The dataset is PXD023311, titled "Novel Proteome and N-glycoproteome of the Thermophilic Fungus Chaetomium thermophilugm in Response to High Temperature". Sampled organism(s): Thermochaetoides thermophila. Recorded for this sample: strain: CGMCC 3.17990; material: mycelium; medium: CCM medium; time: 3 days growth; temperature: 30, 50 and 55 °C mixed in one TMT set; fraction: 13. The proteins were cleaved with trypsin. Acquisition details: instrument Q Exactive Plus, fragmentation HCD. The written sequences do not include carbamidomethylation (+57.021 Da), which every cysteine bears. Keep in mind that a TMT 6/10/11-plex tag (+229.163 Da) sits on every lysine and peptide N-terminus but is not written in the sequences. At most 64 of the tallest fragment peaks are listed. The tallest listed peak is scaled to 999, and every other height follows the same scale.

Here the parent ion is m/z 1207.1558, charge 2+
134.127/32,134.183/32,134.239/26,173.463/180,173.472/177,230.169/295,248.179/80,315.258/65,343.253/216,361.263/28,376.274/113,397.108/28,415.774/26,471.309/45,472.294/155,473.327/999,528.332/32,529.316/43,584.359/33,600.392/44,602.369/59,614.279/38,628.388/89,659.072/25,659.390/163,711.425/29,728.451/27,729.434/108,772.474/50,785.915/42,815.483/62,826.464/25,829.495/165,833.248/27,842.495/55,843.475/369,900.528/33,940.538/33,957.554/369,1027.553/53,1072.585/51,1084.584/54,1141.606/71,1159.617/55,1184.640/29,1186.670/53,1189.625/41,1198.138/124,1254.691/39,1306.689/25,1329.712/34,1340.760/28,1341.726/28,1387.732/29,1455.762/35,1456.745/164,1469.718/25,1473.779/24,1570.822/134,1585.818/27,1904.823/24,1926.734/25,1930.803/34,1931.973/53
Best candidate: LQ(deam)GVTNPSGGLSDGAGLGEPK, almost certain
Formula: C98[13C]8H175N25[15N]2O36 | Precursor mass error: +2.8 ppm | Intensity explained: 78% | Bond coverage: 20 of 20 | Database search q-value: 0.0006 | From protein: Glucoamylase (CTHT_0002240, G0RZA2) | Residues: 155-175
Labelled peaks:
- 230.169: intact tag
- 315.258: a1
- 343.253: b1
- 376.274: y1
- 472.294: b2
- 473.327: y2
- 529.316: b3
- 584.359: y3-18
- 600.392: a4
- 602.369: y3
- 628.388: b4
- 659.390: y4
- 711.425: b5-18
- 729.434: b5
- 772.474: y5
- 785.915: y15^2
- 815.483: a6
- 829.495: y6
- 843.475: b6
- 900.528: y7
- 940.538: b7
- 957.554: y8
- 1027.553: b8
- 1072.585: y9
- 1084.584: b9
- 1141.606: b10
- 1159.617: y10
- 1198.138: parent-18^2
- 1254.691: b11
- 1329.712: y12
- 1341.726: b12
- 1455.762: y14-18
- 1456.745: b13
- 1473.779: y14
- 1570.822: y15